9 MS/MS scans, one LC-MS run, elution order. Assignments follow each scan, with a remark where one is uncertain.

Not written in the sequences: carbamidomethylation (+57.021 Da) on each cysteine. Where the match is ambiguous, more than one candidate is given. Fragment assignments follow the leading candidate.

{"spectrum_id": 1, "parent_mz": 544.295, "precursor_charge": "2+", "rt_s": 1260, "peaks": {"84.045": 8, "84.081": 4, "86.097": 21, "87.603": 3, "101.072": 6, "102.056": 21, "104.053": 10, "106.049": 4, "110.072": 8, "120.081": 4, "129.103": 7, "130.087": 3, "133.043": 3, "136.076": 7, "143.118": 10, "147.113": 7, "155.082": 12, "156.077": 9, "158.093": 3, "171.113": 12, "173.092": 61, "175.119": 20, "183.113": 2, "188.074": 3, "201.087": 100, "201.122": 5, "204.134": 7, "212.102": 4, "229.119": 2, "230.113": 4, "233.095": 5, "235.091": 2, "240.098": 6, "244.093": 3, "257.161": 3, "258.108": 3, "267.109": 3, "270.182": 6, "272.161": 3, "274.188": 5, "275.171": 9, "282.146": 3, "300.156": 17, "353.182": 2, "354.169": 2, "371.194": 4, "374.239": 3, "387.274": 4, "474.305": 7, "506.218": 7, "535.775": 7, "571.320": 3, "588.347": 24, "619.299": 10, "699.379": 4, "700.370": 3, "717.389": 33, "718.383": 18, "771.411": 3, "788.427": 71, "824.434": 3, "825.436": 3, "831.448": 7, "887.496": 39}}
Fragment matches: b(2) 201.087, y(7) 788.427, a(2) 173.092, y(8) 887.496, y(6) 717.389, y(5) 588.347, imm(L/I) 86.097, imm(E) 102.056, y(1) 175.119, b(3) 300.156, int VA 171.113, int VA-28 143.118, imm(E-18) 84.045, y(4) 474.305, prec-17^2+ 535.775, y(2) 274.188, int SL 201.122, y(6)-18 699.379, y(3) 387.274, b(4) 371.194, a(3) 272.161, y(2)-17 257.161, y(6)-17 700.370, b(3)-18 282.146, y(5)-17 571.320, int EN 244.093, y(1)-17 158.093, b(4)-18 353.182, int SL-18 183.113, int EV 229.119
Potential peptides:
1. AEVAENSLVR (prob. 99%)
Molecular formula: C45H78N14O17; Explained intensity: 72%; Cleavages seen: 8 of 9; Order not shown by the fragments: A1-E2

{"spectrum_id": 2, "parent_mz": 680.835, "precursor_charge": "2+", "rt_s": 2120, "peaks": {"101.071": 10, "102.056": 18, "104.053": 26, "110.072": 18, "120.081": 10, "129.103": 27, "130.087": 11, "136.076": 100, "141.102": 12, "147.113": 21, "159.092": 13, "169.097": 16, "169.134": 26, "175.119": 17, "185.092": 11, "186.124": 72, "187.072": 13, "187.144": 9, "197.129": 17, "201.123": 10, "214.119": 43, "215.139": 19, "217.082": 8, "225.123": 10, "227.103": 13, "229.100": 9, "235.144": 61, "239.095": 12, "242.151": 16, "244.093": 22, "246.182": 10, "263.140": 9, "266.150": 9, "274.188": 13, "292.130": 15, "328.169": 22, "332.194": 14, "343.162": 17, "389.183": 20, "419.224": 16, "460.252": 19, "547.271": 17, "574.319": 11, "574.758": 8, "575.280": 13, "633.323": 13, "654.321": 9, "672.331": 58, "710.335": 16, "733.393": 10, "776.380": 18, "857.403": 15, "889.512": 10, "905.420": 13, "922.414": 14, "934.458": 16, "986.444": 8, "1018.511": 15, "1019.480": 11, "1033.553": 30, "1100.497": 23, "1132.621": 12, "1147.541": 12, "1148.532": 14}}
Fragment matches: a(2) 186.124, b(6) 672.331, b(2) 214.119, y(1)-18 129.103, y(1) 147.113, imm(E) 102.056, y(7) 776.380, b(3) 343.162, y(9) 1018.511, y(3) 332.194, y(8) 905.420, y(10) 1147.541, y(1)-17 130.087, y(5) 574.319, y(2)-17 201.123
Potential peptides:
1. NVELESDIENAK (prob. 99%)
Molecular formula: C56H93N15O24; Explained intensity: 30%; Cleavages seen: 8 of 11; Order not shown by the fragments: N1-V2, I8-E9, N10-A11
Likely interfering peptide: YVNEFYGEDVK/2 at m/z 681.82, with y(2) 246.182, b(2) 263.140, y(5) 547.271, y(6) 710.335, y(7) 857.403, y(8) 986.444, y(9) 1100.497

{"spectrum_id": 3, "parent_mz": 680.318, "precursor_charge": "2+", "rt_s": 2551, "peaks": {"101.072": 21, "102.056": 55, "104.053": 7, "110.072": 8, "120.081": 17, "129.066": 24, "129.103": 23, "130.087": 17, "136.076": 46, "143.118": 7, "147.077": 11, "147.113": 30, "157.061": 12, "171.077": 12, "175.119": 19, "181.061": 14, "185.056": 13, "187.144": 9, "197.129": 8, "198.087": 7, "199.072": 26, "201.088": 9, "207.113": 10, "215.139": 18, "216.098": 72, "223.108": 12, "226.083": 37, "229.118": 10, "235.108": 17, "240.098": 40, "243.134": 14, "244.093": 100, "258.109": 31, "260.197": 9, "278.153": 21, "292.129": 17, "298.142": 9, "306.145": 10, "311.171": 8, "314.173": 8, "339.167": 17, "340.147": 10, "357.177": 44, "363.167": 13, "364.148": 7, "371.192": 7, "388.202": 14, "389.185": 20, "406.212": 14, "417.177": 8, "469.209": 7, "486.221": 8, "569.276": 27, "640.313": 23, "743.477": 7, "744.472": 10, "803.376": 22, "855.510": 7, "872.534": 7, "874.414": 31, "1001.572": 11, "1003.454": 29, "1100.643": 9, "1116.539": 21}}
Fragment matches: b(2) 244.093, a(2) 216.098, imm(E) 102.056, imm(Y) 136.076, b(3) 357.177, b(2)-18 226.083, y(7) 874.414, y(1) 147.113, y(8) 1003.454, y(4) 569.276, y(1)-18 129.103, y(5) 640.313, y(6) 803.376, imm(Q) 101.072, y(2) 278.153, y(9) 1116.539, y(3)-17 389.185, int EL-28 215.139, b(3)-18 339.167, int AY 235.108, int YQ 292.129, y(1)-17 130.087, int EL 243.134, y(3) 406.212, y(3)-18 388.202, int AYQ 363.167, b(3)-17 340.147, int AY-28 207.113, int AYA 306.145, int EA 201.088, int LEA 314.173, b(4) 486.221, int EAY 364.148, imm(M) 104.053, int AYAY 469.209
Potential peptides:
1. NELEAYAYQMK (prob. 99%)
Molecular formula: C60H90N14O20S; Explained intensity: 69%; Cleavages seen: 9 of 10; Order not shown by the fragments: N1-E2

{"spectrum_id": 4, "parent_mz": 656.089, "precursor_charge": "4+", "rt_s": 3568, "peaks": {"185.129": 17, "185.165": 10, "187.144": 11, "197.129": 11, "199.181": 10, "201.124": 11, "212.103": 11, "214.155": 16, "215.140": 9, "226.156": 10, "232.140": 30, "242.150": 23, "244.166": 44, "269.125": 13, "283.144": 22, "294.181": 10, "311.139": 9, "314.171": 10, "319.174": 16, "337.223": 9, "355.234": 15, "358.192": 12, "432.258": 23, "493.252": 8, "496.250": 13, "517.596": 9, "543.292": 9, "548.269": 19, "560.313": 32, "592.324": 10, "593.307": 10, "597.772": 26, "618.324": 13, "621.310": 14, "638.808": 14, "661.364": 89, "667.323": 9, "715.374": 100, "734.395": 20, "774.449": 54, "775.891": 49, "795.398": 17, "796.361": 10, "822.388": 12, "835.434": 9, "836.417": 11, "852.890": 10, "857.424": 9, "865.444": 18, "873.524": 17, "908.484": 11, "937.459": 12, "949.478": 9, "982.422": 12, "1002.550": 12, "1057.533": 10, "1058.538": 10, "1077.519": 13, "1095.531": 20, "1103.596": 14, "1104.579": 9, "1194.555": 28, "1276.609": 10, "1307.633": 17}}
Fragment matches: y(13)^2+ 775.891, y(2) 244.166, b(9) 795.398, b(2) 185.129, b(10) 908.484, b(3) 314.171, y(2)-18 226.156, y(13)^3+ 517.596, y(14)^2+ 857.424
Potential peptides:
1. IAEVGGPGNLYPGFHIDHQFDIPK (prob. 90%)
Molecular formula: C122H177N31O34; Explained intensity: 15%; Cleavages seen: 6 of 23; Order not shown by the fragments: I1-A2, V4-N9, P12-I22, P23-K24

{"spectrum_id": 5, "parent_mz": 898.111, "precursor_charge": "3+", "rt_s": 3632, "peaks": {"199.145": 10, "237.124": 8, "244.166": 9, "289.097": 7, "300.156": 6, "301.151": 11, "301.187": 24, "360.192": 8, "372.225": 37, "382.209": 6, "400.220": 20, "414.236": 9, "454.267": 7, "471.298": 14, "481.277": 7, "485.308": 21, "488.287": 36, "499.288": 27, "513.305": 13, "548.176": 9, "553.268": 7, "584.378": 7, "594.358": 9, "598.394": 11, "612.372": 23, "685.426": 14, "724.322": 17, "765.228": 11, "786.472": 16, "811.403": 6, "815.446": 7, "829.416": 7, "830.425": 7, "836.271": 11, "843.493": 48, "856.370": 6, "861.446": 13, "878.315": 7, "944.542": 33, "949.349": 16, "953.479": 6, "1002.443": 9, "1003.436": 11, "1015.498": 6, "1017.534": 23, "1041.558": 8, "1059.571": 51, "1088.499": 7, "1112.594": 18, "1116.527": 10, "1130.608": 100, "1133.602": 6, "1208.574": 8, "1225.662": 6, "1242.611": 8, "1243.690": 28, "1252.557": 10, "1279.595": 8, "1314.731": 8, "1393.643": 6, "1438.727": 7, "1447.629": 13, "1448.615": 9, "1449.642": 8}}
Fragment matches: y(12) 1130.608, y(11) 1017.534, y(12)-18 1112.594, y(9) 861.446
Potential peptides:
1. MTGGSSGGEGALLGSGGSVIGVGSDIGGSIR (prob. 60%)
2. other (prob. 40%)

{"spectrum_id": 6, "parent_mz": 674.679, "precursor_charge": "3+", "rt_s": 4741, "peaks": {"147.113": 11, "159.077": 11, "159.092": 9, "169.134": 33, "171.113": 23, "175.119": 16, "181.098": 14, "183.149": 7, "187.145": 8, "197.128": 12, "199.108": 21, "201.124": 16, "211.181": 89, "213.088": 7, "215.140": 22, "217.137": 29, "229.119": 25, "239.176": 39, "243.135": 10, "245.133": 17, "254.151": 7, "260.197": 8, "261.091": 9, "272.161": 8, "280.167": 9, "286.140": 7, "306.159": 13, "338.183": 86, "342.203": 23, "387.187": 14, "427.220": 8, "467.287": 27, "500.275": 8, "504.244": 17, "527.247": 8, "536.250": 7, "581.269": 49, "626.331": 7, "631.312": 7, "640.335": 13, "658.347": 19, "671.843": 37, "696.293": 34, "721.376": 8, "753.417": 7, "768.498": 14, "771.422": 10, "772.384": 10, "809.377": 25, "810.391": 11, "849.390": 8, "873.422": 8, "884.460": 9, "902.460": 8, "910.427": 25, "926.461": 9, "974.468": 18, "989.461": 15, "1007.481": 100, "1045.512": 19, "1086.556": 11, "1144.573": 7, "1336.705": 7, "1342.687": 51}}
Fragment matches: y(9) 1007.481, y(2) 338.183, y(5) 581.269, y(6) 696.293, y(7) 809.377, y(8) 910.427, int LDI 342.203, b(7) 658.347, y(9)^2+ 504.244, y(1) 175.119, y(9)-18 989.461, int TGLD 387.187, b(7)-18 640.335, b(2) 159.077, b(8) 771.422, b(9)-18 884.460, int PTLD 427.220, b(9) 902.460, b(3) 272.161, b(8)-18 753.417, int GLD 286.140, b(3)-18 254.151
Potential peptides:
1. SALTGLDIMIPTLDGADYR (prob. 99%)
Molecular formula: C88H144N22O30S; Explained intensity: 42%; Cleavages seen: 12 of 18; Order not shown by the fragments: S1-A2, T4-D7, G15-D17

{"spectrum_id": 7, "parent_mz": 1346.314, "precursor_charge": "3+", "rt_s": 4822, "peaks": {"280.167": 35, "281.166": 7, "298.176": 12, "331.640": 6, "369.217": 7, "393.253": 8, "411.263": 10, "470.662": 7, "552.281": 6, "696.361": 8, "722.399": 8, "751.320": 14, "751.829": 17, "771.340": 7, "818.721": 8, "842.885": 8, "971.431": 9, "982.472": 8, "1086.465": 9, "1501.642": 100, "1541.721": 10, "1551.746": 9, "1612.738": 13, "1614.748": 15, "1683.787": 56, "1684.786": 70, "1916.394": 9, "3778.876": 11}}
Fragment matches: y(13) 1501.642, b(15) isotope 1684.786, b(15) 1683.787, int PVT-18 280.167, y(14) 1614.748, y(13)^2+ 751.320, b(14) 1612.738, int PVT 298.176, int PVTI 411.263, b(13) 1541.721, y(8) 971.431, y(9) 1086.465, b(18)-17^2+ 982.472, int APVT 369.217
Potential peptides:
1. LEGAFIGHYFNYEAAPVTIVETLPGNFDSCTNAYQK (prob. 60%)
2. other (prob. 40%)

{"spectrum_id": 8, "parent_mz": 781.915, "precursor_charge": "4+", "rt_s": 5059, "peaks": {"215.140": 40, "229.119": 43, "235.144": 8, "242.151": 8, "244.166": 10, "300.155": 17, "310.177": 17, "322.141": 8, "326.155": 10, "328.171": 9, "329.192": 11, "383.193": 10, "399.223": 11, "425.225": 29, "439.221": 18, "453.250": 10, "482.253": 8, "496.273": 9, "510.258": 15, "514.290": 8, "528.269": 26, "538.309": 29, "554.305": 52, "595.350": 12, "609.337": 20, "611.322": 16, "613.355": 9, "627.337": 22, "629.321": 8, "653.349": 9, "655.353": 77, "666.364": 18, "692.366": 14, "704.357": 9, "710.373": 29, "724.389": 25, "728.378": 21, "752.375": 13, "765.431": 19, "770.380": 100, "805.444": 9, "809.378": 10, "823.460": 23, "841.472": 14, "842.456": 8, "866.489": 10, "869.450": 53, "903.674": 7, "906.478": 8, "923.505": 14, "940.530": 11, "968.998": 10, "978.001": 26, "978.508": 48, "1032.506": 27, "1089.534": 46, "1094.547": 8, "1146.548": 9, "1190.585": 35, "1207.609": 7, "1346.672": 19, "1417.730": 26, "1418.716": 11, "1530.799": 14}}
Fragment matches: y(7) 770.380, y(6) 655.353, y(8) 869.450, y(5) 554.305, y(19)^2+ isotope 978.508, y(10) 1089.534, b(2) 229.119, int TI 215.140, y(11) 1190.585, int PPMVI 538.309, int PPMV 425.225, b(7)-18 710.373, y(9) 1032.506, b(5) 528.269, y(19)^2+ 978.001, y(14) 1417.730, b(8)-18 823.460, b(6) 627.337, b(7) 728.378, y(13) 1346.672, b(4)-18 439.221, b(3)-18 310.177, int VEA 300.155, b(5)-18 510.258, b(8) 841.472, y(15) 1530.799, y(7)-18 752.375, int VVEA 399.223, y(3) 329.192, b(9) 940.530, y(19)-18^2+ 968.998, int PPM 326.155, int PMV 328.171, int IAG 242.151, int TGY 322.141
Potential peptides:
1. EVVEAVTIVETPPMVIAGVTGYVDTPQGPR (prob. 99%)
Molecular formula: C139H226N34O45S; Explained intensity: 75%; Cleavages seen: 18 of 29; Order not shown by the fragments: E1-V2, V3-A5, E10-T11, P12-V15, G18-V19, P26-Q27, G28-R30

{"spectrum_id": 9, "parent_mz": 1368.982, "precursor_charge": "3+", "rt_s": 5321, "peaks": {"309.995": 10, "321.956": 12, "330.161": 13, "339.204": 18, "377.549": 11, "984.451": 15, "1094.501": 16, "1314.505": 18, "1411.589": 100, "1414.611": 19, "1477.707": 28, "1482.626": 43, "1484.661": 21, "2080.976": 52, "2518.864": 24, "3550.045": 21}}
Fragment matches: y(12) 1411.589, y(18) 2080.976, y(13) 1482.626, int PLQ 339.204, b(3) 330.161
Potential peptides:
1. LTDAGAMDYTIVVSATASDAAPLQFLAPYSGCAMGEHFR (prob. 60%)
2. other (prob. 40%)

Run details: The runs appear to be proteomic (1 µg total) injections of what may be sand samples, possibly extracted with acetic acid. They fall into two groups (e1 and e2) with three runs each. Proteolysis: trypsin. Peptide fragmentation: HCD.